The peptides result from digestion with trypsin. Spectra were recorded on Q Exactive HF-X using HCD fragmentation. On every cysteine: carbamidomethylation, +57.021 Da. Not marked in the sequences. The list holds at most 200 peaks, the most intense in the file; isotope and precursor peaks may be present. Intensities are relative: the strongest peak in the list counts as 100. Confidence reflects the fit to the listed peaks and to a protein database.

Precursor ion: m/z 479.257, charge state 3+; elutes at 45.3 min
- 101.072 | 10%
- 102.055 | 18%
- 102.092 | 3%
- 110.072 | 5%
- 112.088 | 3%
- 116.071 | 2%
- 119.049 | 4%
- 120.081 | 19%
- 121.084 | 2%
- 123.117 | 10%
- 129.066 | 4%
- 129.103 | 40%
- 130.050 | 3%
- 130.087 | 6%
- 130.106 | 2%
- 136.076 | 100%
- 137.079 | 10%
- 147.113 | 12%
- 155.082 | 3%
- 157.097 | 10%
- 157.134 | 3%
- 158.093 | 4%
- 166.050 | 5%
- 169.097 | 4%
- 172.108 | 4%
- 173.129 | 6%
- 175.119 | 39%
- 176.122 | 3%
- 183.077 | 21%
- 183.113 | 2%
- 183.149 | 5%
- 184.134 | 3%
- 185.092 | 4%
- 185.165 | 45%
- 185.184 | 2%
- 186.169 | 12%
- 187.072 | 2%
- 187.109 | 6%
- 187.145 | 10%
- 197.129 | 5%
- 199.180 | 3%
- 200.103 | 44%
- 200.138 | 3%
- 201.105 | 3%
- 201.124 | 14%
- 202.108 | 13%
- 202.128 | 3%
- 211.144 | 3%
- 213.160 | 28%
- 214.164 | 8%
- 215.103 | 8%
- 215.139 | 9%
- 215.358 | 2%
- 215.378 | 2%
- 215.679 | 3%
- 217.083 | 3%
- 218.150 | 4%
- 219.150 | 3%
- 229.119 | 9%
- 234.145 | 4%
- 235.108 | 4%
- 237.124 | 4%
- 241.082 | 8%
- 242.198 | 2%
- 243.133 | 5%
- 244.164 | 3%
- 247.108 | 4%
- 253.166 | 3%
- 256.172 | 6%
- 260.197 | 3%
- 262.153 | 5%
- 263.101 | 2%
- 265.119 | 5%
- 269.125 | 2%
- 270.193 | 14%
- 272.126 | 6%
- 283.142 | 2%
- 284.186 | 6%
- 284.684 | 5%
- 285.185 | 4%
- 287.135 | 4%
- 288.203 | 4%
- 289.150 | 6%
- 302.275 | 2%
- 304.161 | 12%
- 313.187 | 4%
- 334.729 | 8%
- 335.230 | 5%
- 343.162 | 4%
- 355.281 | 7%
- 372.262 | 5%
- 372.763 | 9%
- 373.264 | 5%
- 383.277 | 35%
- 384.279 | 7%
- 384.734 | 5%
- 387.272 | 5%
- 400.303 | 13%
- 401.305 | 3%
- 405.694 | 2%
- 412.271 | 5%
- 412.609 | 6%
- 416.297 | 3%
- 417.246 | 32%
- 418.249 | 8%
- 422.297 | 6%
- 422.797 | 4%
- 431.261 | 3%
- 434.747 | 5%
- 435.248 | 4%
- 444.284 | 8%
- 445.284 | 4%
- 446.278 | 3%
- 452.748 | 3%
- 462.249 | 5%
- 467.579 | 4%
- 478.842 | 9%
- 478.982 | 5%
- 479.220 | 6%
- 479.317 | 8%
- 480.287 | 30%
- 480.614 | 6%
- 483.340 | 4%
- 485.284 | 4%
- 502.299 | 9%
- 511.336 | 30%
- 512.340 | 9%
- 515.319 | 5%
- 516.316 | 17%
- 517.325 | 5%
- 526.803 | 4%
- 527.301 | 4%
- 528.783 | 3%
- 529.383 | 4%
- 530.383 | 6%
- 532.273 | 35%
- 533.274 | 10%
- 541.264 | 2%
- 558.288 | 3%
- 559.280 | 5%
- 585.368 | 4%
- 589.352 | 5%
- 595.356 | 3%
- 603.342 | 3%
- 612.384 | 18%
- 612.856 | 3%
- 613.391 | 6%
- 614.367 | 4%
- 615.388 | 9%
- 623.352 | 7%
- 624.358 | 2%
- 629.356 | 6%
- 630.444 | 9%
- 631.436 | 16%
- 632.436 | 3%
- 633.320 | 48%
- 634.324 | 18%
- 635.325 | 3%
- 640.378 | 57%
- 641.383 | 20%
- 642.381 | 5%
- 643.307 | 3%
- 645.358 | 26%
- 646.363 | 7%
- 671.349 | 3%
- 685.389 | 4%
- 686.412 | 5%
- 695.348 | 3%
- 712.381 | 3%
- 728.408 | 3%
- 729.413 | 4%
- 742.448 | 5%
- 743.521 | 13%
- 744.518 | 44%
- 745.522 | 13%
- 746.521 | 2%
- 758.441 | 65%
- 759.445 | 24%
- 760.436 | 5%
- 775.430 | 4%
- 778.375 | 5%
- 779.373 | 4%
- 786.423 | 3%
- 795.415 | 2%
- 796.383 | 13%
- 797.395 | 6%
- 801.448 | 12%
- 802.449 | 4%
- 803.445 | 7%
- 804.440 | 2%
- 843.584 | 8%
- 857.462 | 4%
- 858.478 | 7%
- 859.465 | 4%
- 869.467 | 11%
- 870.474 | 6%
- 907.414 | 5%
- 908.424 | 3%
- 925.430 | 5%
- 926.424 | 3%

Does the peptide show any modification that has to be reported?
The answer is no.

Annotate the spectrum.
y1 +R: 175.119
y2 +E: 304.161
y3 +I: 417.246
y4 +D: 532.273
y5 +T: 633.320
y6 +Y: 796.383
y7 +E: 925.430
b2 +RL: 270.193
b3 +L: 383.277
b4 +Q: 511.336
b4++: 256.172
b5 +E: 640.378
b6 +Y: 803.445
b7++ +T: 452.748
y1-NH3: 158.093
y2-NH3: 287.135
y6-H2O: 778.375
y7-H2O: 907.414
b2-NH3: 253.166
b5-NH3: 623.352
b6-NH3: 786.423
b9-NH3++: 558.288
a2: 242.198
a3: 355.281
a4: 483.340
a5: 612.384
imm Q: 101.072
imm E: 102.055
imm R-NH3: 112.088
imm Y: 136.076
imm Y isotope: 137.079
y1 isotope: 176.122
b3 isotope: 384.279
y3 isotope: 418.249
b4 isotope: 512.340
y4 isotope: 533.274
a5 isotope: 613.391
b5-NH3 isotope: 624.358
y5 isotope: 634.324
y5 2nd isotope: 635.325
b5 isotope: 641.383
b5 2nd isotope: 642.381
y6-H2O isotope: 779.373
y7-H2O isotope: 908.424

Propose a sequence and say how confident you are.
RLLQEYTDIER
Certainty: 99%